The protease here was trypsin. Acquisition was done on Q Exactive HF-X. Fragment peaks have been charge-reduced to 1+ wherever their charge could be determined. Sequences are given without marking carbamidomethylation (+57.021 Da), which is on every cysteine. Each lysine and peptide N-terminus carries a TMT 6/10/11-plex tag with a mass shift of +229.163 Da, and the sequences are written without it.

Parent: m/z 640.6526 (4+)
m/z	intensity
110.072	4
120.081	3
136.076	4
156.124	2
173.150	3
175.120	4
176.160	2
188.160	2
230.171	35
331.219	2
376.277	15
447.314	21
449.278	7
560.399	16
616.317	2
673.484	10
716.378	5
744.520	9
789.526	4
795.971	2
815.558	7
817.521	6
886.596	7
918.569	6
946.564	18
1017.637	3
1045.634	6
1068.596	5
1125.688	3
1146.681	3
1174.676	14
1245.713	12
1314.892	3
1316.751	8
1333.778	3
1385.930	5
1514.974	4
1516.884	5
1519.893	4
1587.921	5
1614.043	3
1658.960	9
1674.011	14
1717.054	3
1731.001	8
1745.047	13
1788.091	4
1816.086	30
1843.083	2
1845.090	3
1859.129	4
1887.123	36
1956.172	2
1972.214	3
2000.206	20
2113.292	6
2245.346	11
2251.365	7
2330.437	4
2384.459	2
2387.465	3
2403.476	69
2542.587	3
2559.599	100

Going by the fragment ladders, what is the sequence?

The 4+ precursor at m/z 640.6526 corresponds to a neutral mass of 2558.581 Da.

With water plus a proton (19.018) as the starting point, the y ladder from the C-terminus reads:
y1 376.277: +357.259 = K(+229.16)
y2 447.314: +71.037 = A
y3 560.399: +113.085 = L/I
y4 673.484: +113.085 = L/I
y5 744.520: +71.036 = A
y6 815.558: +71.038 = A
y7 886.596: +71.038 = A
y9 1314.892: +428.296 = a gap that could be A + K(+229.16)
y10 1385.930: +71.038 = A
y11 1514.974: +129.044 = E
y12 1614.043: +99.069 = V
Last y ion to whole peptide (MH+): 945.55 = residues not identified by this step

b series (read from the N-terminus; start 1.007, a proton):
b1 331.219: +330.212 = T with the terminal +229.16
b3 817.521: +486.302 = a gap that could be E + K(+229.16)
b4 946.564: +129.043 = E
b5 1045.634: +99.070 = V
b6 1174.676: +129.042 = E
b7 1245.713: +71.037 = A
b8 1316.751: +71.038 = A
b9 1674.011: +357.260 = K(+229.16)
b10 1745.047: +71.036 = A
b11 1816.086: +71.039 = A
b12 1887.123: +71.037 = A
b13 2000.206: +113.083 = L/I
b14 2113.292: +113.086 = L/I
Between the last b ion and the whole peptide (MH+ - H2O): 428.29 = a gap that could be A + K(+229.16)

Putting the steps together: T[gap 486.302]EVEAAKAAALLAK. This is not a full sequence. Leu and Ile weigh the same, so both are written L.

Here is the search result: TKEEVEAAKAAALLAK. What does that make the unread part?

486.302 = K(tmt)E (calculated 486.300)
The whole peptide comes to 2558.582 Da, against 2558.581 measured.

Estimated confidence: very high
Ion assignments: tag ion at 230.171 | b1 at 331.219 | y1 at 376.277 | y2 at 447.314 | y3 at 560.399 | y4 at 673.484 | y5 at 744.520 | a3 at 789.526 | y6 at 815.558 | b3 at 817.521 | y7 at 886.596 | a4 at 918.569 | b4 at 946.564 | a5 at 1017.637 | b5 at 1045.634 | a6 at 1146.681 | b6 at 1174.676 | b7 at 1245.713 | y9 at 1314.892 | b8 at 1316.751 | y10 at 1385.930 | y11 at 1514.974 | y12 at 1614.043 | b9 at 1674.011 | a10 at 1717.054 | b10 at 1745.047 | a11 at 1788.091 | b11 at 1816.086 | a12 at 1859.129 | b12 at 1887.123 | a13 at 1972.214 | b13 at 2000.206 | b14 at 2113.292 | prec at 2559.599